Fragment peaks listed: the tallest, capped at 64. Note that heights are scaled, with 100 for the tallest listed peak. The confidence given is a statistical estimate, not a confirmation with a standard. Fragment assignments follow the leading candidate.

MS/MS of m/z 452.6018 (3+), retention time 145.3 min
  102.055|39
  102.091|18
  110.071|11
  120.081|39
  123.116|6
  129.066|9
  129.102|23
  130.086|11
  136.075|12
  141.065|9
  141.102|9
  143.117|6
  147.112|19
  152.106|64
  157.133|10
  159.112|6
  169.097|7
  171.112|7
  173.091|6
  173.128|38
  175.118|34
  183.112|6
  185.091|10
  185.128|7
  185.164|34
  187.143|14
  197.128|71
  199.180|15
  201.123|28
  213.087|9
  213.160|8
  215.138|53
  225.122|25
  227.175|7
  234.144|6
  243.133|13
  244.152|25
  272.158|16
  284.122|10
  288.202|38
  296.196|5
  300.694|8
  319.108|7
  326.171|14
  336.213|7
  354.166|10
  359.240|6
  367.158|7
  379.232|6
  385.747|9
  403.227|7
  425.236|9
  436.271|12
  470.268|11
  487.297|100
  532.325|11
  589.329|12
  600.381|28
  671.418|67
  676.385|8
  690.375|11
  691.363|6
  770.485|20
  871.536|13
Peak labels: 175.118 -> y(1) +R, 487.297 -> y(4) +PSK, 244.152 -> y(4)²⁺, 600.381 -> y(5) +L, 300.694 -> y(5)²⁺, 671.418 -> y(6) +A, 336.213 -> y(6)²⁺, 770.485 -> y(7) +V, 385.747 -> y(7)²⁺, 871.536 -> y(8) +T, 436.271 -> y(8)²⁺, 243.133 -> b(2) +EL, 470.268 -> y(4)-NH3, 225.122 -> b(2)-H2O, 354.166 -> b(3)-H2O, 102.055 -> a(1), 215.138 -> a(2), 143.117 -> VA-CO internal, 157.133 -> AL-CO internal, 171.112 -> VA internal, 173.128 -> TV-CO internal, 183.112 -> TV-H2O internal, 185.091 -> PS internal, 185.128 -> AL internal, 201.123 -> TV internal, 272.158 -> TVA internal
Candidates:
* ELELTVALPSKR (very high, 99%)
PTMs: none; Elemental formula: C60H106N16O19; Theoretical neutral mass: 1354.7820 Da; Mass error: +1.1 ppm; Backbone bonds with an ion: 7 of 11
Apparently also in the isolation window: VIDPATATSVDLR, 3+, precursor 453.25. Ions: 213.160 -> b(2), 288.202 -> y(2), 403.227 -> y(3), 425.236 -> b(4), 589.329 -> y(5), 690.375 -> y(6)

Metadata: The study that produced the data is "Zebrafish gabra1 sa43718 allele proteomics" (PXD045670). The sample comes from Danio rerio. Recorded for this sample: material: whole brain homogenate. Peptides were generated by digestion with trypsin. Which instrument? Q Exactive.